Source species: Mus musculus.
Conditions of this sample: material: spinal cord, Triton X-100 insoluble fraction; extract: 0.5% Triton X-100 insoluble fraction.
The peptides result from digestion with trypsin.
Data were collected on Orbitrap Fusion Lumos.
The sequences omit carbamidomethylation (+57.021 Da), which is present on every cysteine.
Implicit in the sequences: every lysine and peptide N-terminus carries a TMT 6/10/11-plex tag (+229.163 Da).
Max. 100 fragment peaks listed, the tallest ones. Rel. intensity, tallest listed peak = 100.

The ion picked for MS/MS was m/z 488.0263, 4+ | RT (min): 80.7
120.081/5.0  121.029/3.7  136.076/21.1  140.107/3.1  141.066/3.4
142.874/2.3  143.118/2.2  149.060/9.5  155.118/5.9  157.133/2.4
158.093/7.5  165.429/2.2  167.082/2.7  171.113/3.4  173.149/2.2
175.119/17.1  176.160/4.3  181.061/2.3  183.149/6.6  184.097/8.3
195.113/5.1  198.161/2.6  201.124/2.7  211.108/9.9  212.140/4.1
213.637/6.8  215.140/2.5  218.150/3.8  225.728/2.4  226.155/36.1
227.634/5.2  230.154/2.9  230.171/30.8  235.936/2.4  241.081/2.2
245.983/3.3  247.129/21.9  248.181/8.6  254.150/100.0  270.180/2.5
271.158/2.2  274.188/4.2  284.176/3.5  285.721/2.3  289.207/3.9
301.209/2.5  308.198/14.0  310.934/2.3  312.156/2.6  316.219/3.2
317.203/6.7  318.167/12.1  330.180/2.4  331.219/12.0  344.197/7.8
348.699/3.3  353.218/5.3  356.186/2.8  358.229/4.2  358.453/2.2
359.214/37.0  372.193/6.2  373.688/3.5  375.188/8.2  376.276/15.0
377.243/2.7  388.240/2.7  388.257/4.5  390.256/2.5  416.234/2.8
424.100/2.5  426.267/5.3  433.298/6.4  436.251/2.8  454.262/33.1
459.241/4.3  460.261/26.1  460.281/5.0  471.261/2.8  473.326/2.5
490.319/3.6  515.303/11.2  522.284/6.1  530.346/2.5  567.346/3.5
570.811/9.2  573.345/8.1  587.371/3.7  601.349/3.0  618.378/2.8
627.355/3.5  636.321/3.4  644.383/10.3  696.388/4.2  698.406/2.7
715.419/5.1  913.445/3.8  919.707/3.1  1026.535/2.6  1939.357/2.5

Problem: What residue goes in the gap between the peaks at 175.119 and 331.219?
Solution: The gap comes to 156.100. The residue that fits is arginine (R), residue mass 156.101.

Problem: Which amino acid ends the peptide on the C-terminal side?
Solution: That is arginine (R).

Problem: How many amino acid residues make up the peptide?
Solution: It contains 14 residues.

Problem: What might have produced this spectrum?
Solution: {"SHLELPLEENLNRR": "confident, 99%"}

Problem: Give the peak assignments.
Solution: 158.093 -> y1-NH3, 175.119 -> y1, 227.634 -> b2++, 230.171 -> whole tag, 284.176 -> b3++, 289.207 -> a1, 317.203 -> b1, 331.219 -> y2, 348.699 -> b4++, 426.267 -> a2, 436.251 -> b2-H2O, 454.262 -> b2, 522.284 -> y8++, 567.346 -> b3, 570.811 -> y9++, 627.355 -> y10++, 696.388 -> b4, 913.445 -> y7-NH3, 1026.535 -> y8-NH3